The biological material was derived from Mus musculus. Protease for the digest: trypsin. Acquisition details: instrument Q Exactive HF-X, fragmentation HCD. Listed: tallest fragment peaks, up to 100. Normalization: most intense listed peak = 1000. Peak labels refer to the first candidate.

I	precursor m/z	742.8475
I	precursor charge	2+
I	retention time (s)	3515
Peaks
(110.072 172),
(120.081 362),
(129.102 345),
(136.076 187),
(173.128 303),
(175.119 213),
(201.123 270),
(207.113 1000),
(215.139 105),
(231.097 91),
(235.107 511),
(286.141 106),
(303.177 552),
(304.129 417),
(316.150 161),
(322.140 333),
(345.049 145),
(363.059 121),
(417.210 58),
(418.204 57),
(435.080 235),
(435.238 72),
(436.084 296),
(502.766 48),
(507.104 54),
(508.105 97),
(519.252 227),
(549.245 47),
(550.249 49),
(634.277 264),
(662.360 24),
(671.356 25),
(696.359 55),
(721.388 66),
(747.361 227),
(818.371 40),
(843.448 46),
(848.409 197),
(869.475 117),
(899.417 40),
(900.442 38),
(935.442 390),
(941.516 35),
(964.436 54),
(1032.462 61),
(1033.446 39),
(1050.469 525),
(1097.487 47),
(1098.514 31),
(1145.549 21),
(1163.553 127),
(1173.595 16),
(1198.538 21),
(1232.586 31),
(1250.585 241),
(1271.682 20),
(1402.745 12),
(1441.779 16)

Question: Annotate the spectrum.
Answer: 175.12 is y1, 303.18 is y2, 418.20 is y3, 519.25 is y4, 634.28 is y5, 747.36 is y6, 848.41 is y7, 935.44 is y8, 1050.47 is y9, 1163.55 is y10, 1250.59 is y11, 235.11 is b2, 322.14 is b3, 550.25 is b5, 1032.46 is y9-H2O, 1033.45 is y9-NH3, 1145.55 is y10-H2O, 304.13 is b3-H2O, 417.21 is b4-H2O, 207.11 is a2, 173.13 is int. SL-CO, 201.12 is int. SL, 215.14 is int. TL, 316.15 is int. SLD, 120.08 is immonium F

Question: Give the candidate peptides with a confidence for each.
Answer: SFSLDSTLDTDQR
Match confidence: 0.99

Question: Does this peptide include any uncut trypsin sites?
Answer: No missed sites.